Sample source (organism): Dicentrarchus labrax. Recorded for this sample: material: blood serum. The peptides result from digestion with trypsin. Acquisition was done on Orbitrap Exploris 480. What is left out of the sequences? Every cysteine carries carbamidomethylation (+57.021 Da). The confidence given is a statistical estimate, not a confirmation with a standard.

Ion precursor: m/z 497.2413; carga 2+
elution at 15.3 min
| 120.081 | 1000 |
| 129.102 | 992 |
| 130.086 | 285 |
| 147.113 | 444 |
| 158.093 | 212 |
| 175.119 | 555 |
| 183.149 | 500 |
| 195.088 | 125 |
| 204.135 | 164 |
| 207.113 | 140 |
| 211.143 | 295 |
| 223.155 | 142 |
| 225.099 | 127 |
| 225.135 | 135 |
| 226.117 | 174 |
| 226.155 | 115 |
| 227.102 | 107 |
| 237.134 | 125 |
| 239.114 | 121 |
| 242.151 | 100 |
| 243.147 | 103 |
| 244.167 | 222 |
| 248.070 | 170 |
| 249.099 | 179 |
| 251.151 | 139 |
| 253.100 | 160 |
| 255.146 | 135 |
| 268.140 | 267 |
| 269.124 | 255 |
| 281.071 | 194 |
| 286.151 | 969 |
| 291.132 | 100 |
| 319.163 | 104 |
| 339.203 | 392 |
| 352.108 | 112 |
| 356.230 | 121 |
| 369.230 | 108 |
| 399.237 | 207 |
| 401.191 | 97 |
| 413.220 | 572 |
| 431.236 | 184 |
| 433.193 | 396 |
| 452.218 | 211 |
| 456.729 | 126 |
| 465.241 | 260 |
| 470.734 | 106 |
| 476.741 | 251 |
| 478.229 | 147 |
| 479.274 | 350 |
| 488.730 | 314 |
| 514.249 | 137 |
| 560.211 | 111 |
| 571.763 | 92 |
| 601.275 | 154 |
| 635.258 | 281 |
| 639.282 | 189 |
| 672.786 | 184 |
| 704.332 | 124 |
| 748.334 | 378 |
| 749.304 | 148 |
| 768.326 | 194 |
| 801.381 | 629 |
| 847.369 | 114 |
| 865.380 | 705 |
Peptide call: KPEMDM(ox)VK
Certainty: 90%
Also possible: KPEM(ox)DMVK, probability 10%
Too few site-determining ions to place the modification firmly.
Calculated mass: 992.4671 Da
Error: +1.0 ppm
Explained intensity: 30%
Bonds covered: 4 of 7
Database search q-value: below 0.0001
From protein: PLA2c domain-containing protein (LOC127356989, A0A8C4P078)
Organism: Dicentrarchus labrax
Residues whose order the peaks leave open: M4-V7
Peaks accounted for for the first candidate: y1-H2O (129.102); y1-NH3 (130.086); y1 (147.113); b2 (226.155); y7-CH4SO++ (401.191); y7++ (433.193); precursor-CH4SO++ (465.241); precursor-NH3++ (488.730); y5 (639.282); y6-CH4SO (704.332); y6 (768.326); y7-CH4SO (801.381); b7 (847.369); y7 (865.380)